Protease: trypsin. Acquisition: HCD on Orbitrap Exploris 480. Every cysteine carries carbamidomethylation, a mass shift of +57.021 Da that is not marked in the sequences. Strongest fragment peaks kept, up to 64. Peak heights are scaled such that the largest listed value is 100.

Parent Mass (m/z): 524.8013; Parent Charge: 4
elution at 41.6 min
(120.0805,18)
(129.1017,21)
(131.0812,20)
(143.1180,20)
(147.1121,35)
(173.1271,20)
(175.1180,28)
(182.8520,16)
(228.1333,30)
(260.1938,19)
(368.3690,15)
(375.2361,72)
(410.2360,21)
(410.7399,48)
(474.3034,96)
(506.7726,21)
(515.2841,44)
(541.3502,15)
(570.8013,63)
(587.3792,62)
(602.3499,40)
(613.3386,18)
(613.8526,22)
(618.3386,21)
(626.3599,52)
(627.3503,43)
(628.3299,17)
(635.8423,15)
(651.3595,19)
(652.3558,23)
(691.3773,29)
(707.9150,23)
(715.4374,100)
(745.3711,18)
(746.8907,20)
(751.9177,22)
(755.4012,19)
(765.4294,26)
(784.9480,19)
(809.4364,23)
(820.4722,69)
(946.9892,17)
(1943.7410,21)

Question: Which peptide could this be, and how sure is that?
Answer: LRDQLKEEQIQQLVSLR, 99%

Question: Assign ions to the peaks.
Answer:
mz,ion
175.12,y1
375.24,y3
474.30,y4
506.77,b8^2
570.80,b9^2
587.38,y5
618.34,b10-18^2
626.36,b5
627.35,b10^2
691.38,b11^2
715.44,y6
746.89,b12-17^2
755.40,b12^2

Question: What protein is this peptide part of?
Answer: HoloCentric chromosome binding Protein (hcp-2, Q22257), residues 625 to 641.

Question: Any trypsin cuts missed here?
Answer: Yes, 2; the enzyme did not cut after R2 and K6.